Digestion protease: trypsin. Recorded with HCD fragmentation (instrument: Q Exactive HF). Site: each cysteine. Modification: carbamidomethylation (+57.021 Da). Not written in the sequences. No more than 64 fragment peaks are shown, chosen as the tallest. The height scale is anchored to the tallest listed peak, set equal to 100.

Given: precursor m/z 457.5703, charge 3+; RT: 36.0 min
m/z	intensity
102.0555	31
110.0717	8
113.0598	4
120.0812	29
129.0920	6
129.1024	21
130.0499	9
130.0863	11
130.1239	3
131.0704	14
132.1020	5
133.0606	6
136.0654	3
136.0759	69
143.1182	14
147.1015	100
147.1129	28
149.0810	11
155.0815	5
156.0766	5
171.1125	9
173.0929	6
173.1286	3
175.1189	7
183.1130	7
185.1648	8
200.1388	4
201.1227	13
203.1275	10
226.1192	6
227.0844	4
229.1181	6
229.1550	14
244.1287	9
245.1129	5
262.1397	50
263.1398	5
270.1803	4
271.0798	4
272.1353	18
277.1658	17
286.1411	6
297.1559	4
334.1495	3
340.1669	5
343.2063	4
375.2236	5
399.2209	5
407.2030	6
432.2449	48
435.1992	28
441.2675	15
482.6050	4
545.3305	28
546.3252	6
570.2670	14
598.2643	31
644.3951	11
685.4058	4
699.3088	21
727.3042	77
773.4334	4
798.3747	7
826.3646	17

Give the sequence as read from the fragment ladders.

The neutral mass of the precursor (m/z 457.5703, 3+) is 1369.689 Da.

y ladder (C-terminus first), start = water + proton (19.018):
y1 147.1129: +128.0951 = K
y2 262.1397: +115.0268 = D
y3 375.2236: +113.0839 = L/I
y4 432.2449: +57.0213 = G
y5 545.3305: +113.0856 = L/I
y6 644.3951: +99.0646 = V
y7 773.4334: +129.0383 = E
Last y -> MH+ (whole peptide): 597.26 = an open gap

b series, N-terminal end first, starting from the mass of a proton (1.007):
b2 272.1353: +271.1280 = perhaps D + R (order unknown)
b3 435.1992: +163.0639 = Y
b4 598.2643: +163.0651 = Y
b5 727.3042: +129.0399 = E
b6 826.3646: +99.0604 = V

Putting the steps together: <gap 271.1280>YYEVLGLDK. This is not a full sequence. I and L are not distinguished.

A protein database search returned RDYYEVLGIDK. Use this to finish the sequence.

271.1280 Da is RD, whose residues add up to 271.128.
Its calculated mass is 1369.688 Da, and the precursor gives 1369.689.

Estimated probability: 99%
What each peak is:
102.06	immonium E
129.10	y1-H2O
130.09	y1-NH3
136.08	immonium Y
143.12	LG-CO internal
147.11	y1
171.11	LG internal
201.12	EV-CO internal
229.12	EV internal
244.13	y2-H2O
245.11	y2-NH3
262.14	y2
270.18	VLG internal
272.14	b2
286.14	GID internal
375.22	y3
399.22	EVLG internal
407.20	a3
432.24	y4
435.20	b3
545.33	y5
570.27	a4
598.26	b4
644.40	y6
699.31	a5
727.30	b5
773.43	y7
798.37	a6
826.36	b6